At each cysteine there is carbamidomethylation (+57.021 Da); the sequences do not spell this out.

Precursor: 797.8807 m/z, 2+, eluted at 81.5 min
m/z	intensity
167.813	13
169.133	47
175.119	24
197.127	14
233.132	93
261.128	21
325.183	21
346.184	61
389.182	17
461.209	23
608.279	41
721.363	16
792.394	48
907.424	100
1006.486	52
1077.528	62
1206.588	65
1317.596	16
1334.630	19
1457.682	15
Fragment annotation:
175.119,y1 +R
346.184,y3 +NG
461.209,y4 +D
608.279,y5 +F
721.363,y6 +L
792.394,y7 +A
907.424,y8 +D
1006.486,y9 +V
1077.528,y10 +A
1206.588,y11 +E
1334.630,y12 +Q
261.128,b2 +M[+15.9949]L
389.182,b3 +Q
1317.596,y12-NH3
197.127,b2-CH4SO
325.183,b3-CH4SO
233.132,a2
Top candidate: M[+15.9949]LQEAVDALFDNGR (near certain)
Modified residues: oxidation on M1
Calculated monoisotopic mass: 1593.7457 Da
Matched intensity: 90%
Bond coverage: 11 of 13
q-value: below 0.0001
Observed mass: 1593.747 Da

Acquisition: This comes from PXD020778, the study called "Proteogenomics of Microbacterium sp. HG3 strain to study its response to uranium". Taxonomy: Microbacterium sp. Recorded for this sample: strain: HG3. The proteins underwent trypsin digestion. For these measurements the instrument was Q Exactive HF.